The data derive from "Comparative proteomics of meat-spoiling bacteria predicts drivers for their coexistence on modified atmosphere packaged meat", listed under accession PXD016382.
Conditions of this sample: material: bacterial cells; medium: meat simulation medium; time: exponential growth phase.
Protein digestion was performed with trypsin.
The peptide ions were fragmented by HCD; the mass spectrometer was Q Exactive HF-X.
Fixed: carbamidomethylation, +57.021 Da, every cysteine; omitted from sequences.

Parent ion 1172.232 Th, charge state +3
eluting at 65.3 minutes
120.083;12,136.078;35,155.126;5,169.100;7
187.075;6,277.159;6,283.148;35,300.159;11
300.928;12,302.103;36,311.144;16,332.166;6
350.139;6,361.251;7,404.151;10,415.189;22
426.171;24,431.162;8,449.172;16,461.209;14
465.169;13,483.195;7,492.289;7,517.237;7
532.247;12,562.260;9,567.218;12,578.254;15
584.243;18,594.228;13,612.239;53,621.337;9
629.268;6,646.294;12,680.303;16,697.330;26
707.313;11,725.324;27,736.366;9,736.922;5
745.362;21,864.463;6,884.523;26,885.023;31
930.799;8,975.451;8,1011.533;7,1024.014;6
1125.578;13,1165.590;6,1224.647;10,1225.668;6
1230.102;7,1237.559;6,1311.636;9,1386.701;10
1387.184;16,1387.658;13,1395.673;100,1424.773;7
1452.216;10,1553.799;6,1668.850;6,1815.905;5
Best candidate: YFDGEIPAYEANVTEFDESLVNFKDEMTIK
P(correct): 99%
Alternatives: none
Calculated monoisotopic mass: 3513.6174 Da
Share of listed intensity explained: 69%
Cleavages seen: 20 of 29
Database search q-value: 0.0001
Neutral mass: 3513.674 Da
Peak identities:
Imm-F	120.083
Imm-Y	136.078
PA internal	169.100
GE internal	187.075
a2	283.148
GEI internal	300.159
DGE internal	302.103
b2	311.144
PAY internal	332.166
y3	361.251
DGEI internal	415.189
b3	426.171
FDGE internal	449.172
PAYE internal	461.209
b4	483.195
y4	492.289
PAYEA internal	532.247
a5	584.243
b5-H2O	594.228
b5	612.239
y5	621.337
PAYEAN internal	646.294
a6	697.330
b6-H2O	707.313
b6	725.324
y6	736.366
y7	864.463
y8	1011.533
y9	1125.578
y20^2+	1165.590
y10	1224.647
y21^2+	1230.102
y22^2+	1311.636
y24^2+	1395.673
y12	1424.773
y25^2+	1452.216
y13	1553.799
y14	1668.850
y15	1815.905